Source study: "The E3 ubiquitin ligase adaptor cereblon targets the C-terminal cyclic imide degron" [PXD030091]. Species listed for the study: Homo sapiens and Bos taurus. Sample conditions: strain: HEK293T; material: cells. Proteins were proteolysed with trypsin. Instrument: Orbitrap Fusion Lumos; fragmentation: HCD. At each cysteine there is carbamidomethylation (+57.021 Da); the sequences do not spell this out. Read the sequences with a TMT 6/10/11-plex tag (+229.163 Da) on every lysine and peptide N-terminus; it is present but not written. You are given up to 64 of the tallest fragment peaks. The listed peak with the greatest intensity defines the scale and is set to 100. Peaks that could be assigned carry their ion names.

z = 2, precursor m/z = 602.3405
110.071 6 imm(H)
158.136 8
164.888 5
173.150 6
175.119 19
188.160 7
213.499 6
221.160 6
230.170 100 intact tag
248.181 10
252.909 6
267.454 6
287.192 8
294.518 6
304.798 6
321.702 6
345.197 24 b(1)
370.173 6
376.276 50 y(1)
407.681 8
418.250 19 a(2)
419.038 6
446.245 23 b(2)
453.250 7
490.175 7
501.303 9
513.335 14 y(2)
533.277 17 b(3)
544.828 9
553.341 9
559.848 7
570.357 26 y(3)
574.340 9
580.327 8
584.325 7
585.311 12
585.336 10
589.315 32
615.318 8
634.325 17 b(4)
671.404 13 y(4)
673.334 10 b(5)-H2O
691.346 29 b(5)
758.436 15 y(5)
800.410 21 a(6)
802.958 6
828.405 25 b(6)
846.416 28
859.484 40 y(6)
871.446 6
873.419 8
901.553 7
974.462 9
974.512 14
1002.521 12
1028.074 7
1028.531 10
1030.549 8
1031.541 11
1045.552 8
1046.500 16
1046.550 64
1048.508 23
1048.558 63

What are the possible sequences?
DTSTGHK
Match confidence: 99%

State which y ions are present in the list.
y1, y2, y3, y4, y5 and y6.